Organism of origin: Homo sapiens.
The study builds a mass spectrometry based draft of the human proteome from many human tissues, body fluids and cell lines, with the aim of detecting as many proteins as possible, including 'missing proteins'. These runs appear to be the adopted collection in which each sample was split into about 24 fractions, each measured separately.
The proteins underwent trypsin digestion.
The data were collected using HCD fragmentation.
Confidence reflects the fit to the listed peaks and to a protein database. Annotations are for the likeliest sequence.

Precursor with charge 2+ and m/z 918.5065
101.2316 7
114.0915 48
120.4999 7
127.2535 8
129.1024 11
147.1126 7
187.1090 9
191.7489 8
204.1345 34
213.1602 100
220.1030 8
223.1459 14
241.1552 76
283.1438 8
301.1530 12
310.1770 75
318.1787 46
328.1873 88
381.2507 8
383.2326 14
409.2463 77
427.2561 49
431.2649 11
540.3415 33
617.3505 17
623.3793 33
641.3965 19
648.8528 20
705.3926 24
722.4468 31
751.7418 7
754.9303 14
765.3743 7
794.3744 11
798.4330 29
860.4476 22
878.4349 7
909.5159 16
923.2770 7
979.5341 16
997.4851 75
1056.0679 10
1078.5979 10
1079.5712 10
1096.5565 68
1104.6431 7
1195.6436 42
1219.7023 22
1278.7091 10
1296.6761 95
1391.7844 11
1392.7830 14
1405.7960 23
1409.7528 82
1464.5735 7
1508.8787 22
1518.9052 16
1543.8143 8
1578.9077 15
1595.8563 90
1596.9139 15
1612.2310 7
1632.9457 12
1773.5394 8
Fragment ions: 147.1126 = y(1) | 204.1345 = y(2) | 318.1787 = y(3) | 431.2649 = y(4) | 617.3505 = y(5) | 997.4851 = y(8) | 1096.5565 = y(9) | 1296.6761 = y(11) | 1409.7528 = y(12) | 1595.8563 = y(14) | 798.4330 = y(14)++ | 241.1552 = b(2) | 328.1873 = b(3) | 427.2561 = b(4) | 540.3415 = b(5) | 641.3965 = b(6) | 1104.6431 = b(10) | 129.1024 = y(1)-H2O | 187.1090 = y(2)-NH3 | 301.1530 = y(3)-NH3 | 223.1459 = b(2)-H2O | 310.1770 = b(3)-H2O | 409.2463 = b(4)-H2O | 623.3793 = b(6)-H2O | 722.4468 = b(7)-H2O | 114.0915 = a(1) | 213.1602 = a(2)
Matches:
  [+42.0106]-VVSVLTVVHQDWLNGK (confidence 99%)
Error: +2.3 ppm
Matched intensity: 72%
Residues whose order the peaks leave open: V1-V2, H9-Q10